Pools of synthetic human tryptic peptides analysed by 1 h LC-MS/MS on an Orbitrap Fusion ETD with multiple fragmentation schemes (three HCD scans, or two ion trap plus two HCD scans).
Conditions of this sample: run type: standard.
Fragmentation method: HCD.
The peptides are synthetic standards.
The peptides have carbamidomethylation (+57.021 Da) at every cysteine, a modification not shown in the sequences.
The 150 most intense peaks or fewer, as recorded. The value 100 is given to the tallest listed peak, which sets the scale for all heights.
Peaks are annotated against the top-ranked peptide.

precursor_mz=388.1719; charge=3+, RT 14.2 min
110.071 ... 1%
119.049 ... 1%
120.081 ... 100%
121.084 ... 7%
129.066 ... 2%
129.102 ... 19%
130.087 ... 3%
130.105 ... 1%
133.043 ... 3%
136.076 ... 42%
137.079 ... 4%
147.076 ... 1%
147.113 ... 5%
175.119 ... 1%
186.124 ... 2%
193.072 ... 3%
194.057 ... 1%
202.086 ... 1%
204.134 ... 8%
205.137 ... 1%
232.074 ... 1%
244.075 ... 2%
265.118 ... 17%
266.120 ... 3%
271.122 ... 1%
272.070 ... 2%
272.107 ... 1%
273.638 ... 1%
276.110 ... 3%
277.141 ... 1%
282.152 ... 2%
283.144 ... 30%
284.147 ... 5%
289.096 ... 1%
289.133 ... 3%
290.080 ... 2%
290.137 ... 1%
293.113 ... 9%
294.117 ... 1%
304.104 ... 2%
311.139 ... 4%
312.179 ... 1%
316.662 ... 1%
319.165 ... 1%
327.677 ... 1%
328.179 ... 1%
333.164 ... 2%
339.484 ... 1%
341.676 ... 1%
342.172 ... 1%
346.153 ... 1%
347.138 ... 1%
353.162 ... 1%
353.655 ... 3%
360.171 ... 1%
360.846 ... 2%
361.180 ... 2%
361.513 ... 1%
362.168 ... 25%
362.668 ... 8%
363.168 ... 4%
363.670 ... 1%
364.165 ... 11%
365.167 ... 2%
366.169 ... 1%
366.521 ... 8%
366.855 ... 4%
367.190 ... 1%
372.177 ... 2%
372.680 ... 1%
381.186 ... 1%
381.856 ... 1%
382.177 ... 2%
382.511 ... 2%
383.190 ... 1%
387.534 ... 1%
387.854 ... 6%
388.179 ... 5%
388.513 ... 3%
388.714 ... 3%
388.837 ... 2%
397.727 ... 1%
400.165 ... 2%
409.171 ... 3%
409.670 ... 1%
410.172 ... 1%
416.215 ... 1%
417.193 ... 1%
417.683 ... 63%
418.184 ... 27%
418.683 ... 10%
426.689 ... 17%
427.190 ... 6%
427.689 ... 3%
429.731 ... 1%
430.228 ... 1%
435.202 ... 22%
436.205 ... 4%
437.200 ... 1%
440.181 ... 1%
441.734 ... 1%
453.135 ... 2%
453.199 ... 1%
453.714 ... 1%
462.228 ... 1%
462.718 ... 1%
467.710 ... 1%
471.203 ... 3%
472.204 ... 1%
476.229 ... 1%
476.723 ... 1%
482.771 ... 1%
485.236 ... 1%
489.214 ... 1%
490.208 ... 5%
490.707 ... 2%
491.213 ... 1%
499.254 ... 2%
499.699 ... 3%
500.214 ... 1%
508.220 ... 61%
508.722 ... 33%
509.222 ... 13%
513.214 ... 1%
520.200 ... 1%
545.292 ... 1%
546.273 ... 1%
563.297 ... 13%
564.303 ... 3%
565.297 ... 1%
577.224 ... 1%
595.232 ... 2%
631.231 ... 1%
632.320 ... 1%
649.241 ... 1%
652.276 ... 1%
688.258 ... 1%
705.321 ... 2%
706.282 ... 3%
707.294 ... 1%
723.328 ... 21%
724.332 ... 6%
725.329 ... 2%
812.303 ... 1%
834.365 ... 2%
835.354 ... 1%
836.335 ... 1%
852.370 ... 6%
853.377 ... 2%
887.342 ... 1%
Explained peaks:
y_1 147.113
y_2 204.134
y_3 364.165
y_4 435.202
y_5 563.297
y_5(2+) 282.152
y_6 723.328
y_6(2+) 362.168
y_7 852.370
y_7(2+) 426.689
y_8(2+) 508.220
b_2 311.139
b_3 440.181
y_1-H2O 129.102
y_1-NH3 130.087
y_2-H2O 186.124
y_3-H2O 346.153
y_3-NH3 347.138
y_4-H2O 417.193
y_5-NH3 546.273
y_5-NH3(2+) 273.638
y_6-NH3(2+) 353.655
y_7-H2O 834.365
y_7-H2O(2+) 417.683
b_8-H2O(2+) 499.699
a_2 283.144
internal-AC 232.074
internal-YE-CO 265.118
internal-EC-H2O 272.070
internal-ACG 289.096
internal-CK 289.133
internal-EC 290.080
internal-YE 293.113
internal-CKA 360.171
internal-ECKA 489.214
internal-CKAC 520.200
Imm-F 120.081
Imm-C(cam) 133.043
Imm-Y 136.076
Imm-F+i 121.084
y_1-H2O+i 130.105
Imm-Y+i 137.079
y_2+i 205.137
internal-YE-CO+i 266.120
a_2+i 284.147
internal-CK+i 290.137
internal-YE+i 294.117
y_6(2+)+i 362.668
y_6(2+)+2i 363.168
y_6(2+)+3i 363.670
y_3+i 365.167
y_3+2i 366.169
y_7-H2O(2+)+i 418.184
y_7-H2O(2+)+2i 418.683
y_7(2+)+i 427.190
y_7(2+)+2i 427.689
y_4+i 436.205
y_8(2+)+i 508.722
y_8(2+)+2i 509.222
y_5+i 564.303
y_6+i 724.332
y_7+i 853.377
Assignment: FYECKACGK 0.99
Molecular formula: C50H75N13O15S2
Theoretical neutral mass: 1161.4947 Da
Precursor error: -0.7 ppm
Cleavages seen: 8 of 8